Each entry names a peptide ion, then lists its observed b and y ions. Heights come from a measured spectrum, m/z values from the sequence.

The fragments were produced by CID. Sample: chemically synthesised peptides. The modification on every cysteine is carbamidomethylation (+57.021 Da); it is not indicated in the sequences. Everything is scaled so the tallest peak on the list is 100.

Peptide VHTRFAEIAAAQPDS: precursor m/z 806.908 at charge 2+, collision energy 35
237.135 , 1.0 = b2 / 318.130 , 38.8 = y3 / 338.182 , 0.5 = b3 / 421.219 , 0.7 = b7(2+) / 446.188 , 9.0 = y4 /
477.761 , 3.4 = b8(2+) / 494.283 , 1.5 = b4 / 513.280 , 10.9 = b9(2+) / 517.225 , 3.4 = y5 / 548.799 , 30.3 = b10(2+) /
584.317 , 23.9 = b11(2+) / 588.262 , 7.5 = y6 / 638.320 , 0.4 = y12(2+) / 641.352 , 1.7 = b5 / 648.346 , 47.8 = b12(2+) /
659.299 , 14.4 = y7 / 696.873 , 4.8 = b13(2+) / 712.389 , 6.1 = b6 / 754.386 , 16.9 = b14(2+) / 757.373 , 1.6 = y14(2+) /
772.384 , 5.3 = y8 / 841.432 , 10.3 = b7 / 901.426 , 2.2 = y9 / 954.516 , 33.3 = b8 / 972.463 , 0.5 = y10 /
1025.553 , 29.0 = b9 / 1096.590 , 23.3 = b10 / 1119.532 , 0.4 = y11 / 1167.627 , 39.3 = b11 / 1275.633 , 1.4 = y12 /
1295.686 , 100.0 = b12 / 1376.680 , 3.8 = y13

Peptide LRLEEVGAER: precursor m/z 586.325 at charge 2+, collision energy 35
175.119 , 19.5 = y1 / 270.192 , 22.6 = b2 / 304.162 , 3.3 = y2 / 321.184 , 1.8 = b5(2+) / 375.199 , 5.4 = y3 /
383.277 , 4.9 = b3 / 395.190 , 0.3 = y7(2+) / 399.229 , 1.1 = b7(2+) / 432.220 , 32.4 = y4 / 434.748 , 1.6 = b8(2+) /
451.733 , 0.9 = y8(2+) / 499.269 , 0.6 = b9(2+) / 512.319 , 47.6 = b4 / 529.783 , 7.1 = y9(2+) / 531.289 , 91.3 = y5 /
641.362 , 73.0 = b5 / 660.331 , 58.9 = y6 / 740.430 , 26.6 = b6 / 789.374 , 35.7 = y7 / 797.452 , 19.1 = b7 /
868.489 , 32.5 = b8 / 902.458 , 100.0 = y8 / 997.531 , 90.7 = b9

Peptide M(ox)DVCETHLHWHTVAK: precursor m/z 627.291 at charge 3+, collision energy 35
218.150 , 2.2 = y2 / 263.070 , 11.1 = b2 / 278.166 , 0.4 = y5(2+) / 317.218 , 1.1 = y3 / 362.138 , 14.4 = b3 /
371.206 , 1.2 = y6(2+) / 418.266 , 2.5 = y4 / 439.735 , 4.8 = y7(2+) / 445.163 , 2.8 = b7(2+) / 496.277 , 5.6 = y8(2+) /
501.705 , 1.7 = b8(2+) / 522.169 , 3.0 = b4 / 555.325 , 9.9 = y5 / 564.807 , 9.5 = y9(2+) / 570.234 , 9.9 = b9(2+) /
615.331 , 32.8 = y10(2+) / 651.211 , 2.3 = b5 / 663.274 , 2.0 = b10(2+) / 679.852 , 13.1 = y11(2+) / 731.803 , 3.0 = b11(2+) /
741.404 , 9.0 = y6 / 752.259 , 7.6 = b6 / 759.867 , 100.0 = y12(2+) / 782.327 , 4.6 = b12(2+) / 809.401 , 65.0 = y13(2+) /
831.861 , 7.0 = b13(2+) / 866.915 , 28.1 = y14(2+) / 867.380 , 28.1 = b14(2+) / 878.463 , 6.7 = y7 / 889.318 , 2.6 = b7 /
991.547 , 1.7 = y8 / 1002.402 , 1.8 = b8 / 1128.606 , 0.4 = y9 / 1139.461 , 0.6 = b9 / 1229.654 , 0.3 = y10 /
1325.540 , 0.1 = b10 / 1358.696 , 0.1 = y11

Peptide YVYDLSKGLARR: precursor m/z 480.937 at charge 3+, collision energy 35
175.119 , 0.9 = y1 / 258.174 , 0.1 = y4(2+) / 263.139 , 8.1 = b2 / 286.685 , 0.3 = y5(2+) / 331.220 , 0.2 = y2 /
350.732 , 0.5 = y6(2+) / 402.257 , 0.5 = y3 / 435.224 , 0.4 = b7(2+) / 450.791 , 8.1 = y8(2+) / 508.304 , 7.1 = y9(2+) /
515.341 , 0.1 = y4 / 520.277 , 0.2 = b9(2+) / 541.229 , 0.6 = b4 / 555.795 , 0.1 = b10(2+) / 572.363 , 0.4 = y5 /
589.836 , 100.0 = y10(2+) / 633.846 , 1.2 = b11(2+) / 639.370 , 11.8 = y11(2+) / 654.313 , 0.1 = b5 / 700.458 , 0.1 = y6 /
741.345 , 0.1 = b6 / 787.490 , 0.1 = y7 / 926.462 , 0.1 = b8 / 1015.601 , 0.1 = y9 / 1039.546 , 0.1 = b9

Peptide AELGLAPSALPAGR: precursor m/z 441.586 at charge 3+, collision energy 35
152.092 , 1.0 = y3(2+) / 175.119 , 72.5 = y1 / 200.619 , 100.0 = y4(2+) / 201.087 , 100.0 = b2 / 232.140 , 3.2 = y2 /
257.161 , 5.6 = y5(2+) / 303.178 , 9.3 = y3 / 314.171 , 28.0 = b3 / 336.195 , 4.4 = y7(2+) / 371.193 , 12.2 = b4 /
384.722 , 9.3 = y8(2+) / 400.230 , 52.6 = y4 / 420.240 , 23.3 = y9(2+) / 484.277 , 30.2 = b5 / 505.293 , 23.0 = y11(2+) /
513.314 , 11.8 = y5 / 555.314 , 34.3 = b6 / 561.835 , 95.3 = y12(2+) / 584.352 , 3.4 = y6 / 626.356 , 3.0 = y13(2+) /
652.366 , 2.2 = b7 / 671.383 , 2.0 = y7 / 739.398 , 0.8 = b8 / 768.436 , 2.9 = y8 / 810.436 , 2.1 = b9 /
839.473 , 0.2 = y9 / 923.520 , 1.1 = b10 / 1020.572 , 0.1 = b11